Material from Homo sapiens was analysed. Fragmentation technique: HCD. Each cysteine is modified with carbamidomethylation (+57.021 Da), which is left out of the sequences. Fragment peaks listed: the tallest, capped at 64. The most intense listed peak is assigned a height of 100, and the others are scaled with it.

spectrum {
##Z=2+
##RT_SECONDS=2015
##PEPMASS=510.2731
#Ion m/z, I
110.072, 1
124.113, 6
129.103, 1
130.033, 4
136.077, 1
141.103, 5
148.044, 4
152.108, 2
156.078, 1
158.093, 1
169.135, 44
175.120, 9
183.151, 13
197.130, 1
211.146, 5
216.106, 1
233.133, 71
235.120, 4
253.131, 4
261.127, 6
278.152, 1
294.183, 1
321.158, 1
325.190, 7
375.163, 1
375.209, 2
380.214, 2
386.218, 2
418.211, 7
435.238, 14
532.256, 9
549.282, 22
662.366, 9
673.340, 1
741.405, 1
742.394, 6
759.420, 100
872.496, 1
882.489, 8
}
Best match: M(ox)LPINPYR
Match probability: 99%
Close rivals: -
Elemental formula: C46H74N12O12S | Precursor error: +4.6 ppm | Matched intensity: 75%
What each peak is: 175.120 (y_1), 435.238 (y_3), 549.282 (y_4), 662.366 (y_5), 759.420 (y_6), 380.214 (y_6^2), 261.127 (b_2), 158.093 (y_1-NH3), 321.158 (y_2-NH3), 418.211 (y_3-NH3), 532.256 (y_4-NH3), 742.394 (y_6-NH3), 197.130 (b_2-CH4SO), 294.183 (b_3-CH4SO), 233.133 (a_2), 183.151 (internal-LP-CO), 211.146 (internal-LP), 325.190 (internal-PIN), 136.077 (imm Y)